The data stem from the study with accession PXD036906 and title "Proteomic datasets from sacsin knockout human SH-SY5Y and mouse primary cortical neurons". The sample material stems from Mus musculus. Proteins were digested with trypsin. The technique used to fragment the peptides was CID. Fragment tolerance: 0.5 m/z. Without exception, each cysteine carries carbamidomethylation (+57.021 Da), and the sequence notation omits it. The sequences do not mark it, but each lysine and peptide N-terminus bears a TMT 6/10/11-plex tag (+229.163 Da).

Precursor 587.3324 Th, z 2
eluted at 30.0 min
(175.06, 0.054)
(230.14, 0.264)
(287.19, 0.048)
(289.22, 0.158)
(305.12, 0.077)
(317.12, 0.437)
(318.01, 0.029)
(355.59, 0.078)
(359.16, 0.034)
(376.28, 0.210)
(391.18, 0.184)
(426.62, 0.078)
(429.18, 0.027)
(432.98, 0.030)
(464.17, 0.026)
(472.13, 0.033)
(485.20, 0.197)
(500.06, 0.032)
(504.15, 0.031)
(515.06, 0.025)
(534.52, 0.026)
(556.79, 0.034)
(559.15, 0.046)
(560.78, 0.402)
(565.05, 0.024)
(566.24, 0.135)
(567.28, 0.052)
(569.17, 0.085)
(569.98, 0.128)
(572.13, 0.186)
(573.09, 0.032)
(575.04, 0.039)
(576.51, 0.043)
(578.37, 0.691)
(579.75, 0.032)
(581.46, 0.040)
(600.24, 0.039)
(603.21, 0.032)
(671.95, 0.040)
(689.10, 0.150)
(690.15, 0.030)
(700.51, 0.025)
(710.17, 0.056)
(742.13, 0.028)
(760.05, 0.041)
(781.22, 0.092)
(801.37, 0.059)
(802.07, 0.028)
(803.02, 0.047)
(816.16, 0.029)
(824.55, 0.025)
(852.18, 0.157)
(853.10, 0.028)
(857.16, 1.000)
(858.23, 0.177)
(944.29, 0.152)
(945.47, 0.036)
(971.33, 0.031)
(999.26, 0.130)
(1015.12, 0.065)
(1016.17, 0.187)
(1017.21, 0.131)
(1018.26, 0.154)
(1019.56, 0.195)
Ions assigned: 175.06 (y1 +R), 464.17 (y4 +AAF), 689.10 (y6 +PQ), 760.05 (y7 +A), 857.16 (y8 +P), 317.12 (b1 +S), 485.20 (b3 +PA), 710.17 (b5 +PQ), 781.22 (b6 +A), 852.18 (b7 +A), 999.26 (b8 +F), 575.04 (y5-NH3), 971.33 (a8), 578.37 (precursor-H2O(2+)), 690.15 (y6 13C), 853.10 (b7 13C), 858.23 (y8 13C)
Likeliest peptide: SPAPQAAFR
Posterior probability: 0.99
Not ruled out: none found
Modifications: only the fixed ones; Elemental formula: C50[13C]4H85N14[15N]O14; Mass error: -0.2 ppm; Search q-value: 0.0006; Source protein: SH3 and multiple ankyrin repeat domains protein 2 (Shank2, Q80Z38); Location: 596-604; Observed mass: 1172.650 Da; Order taken from the database: P4-Q5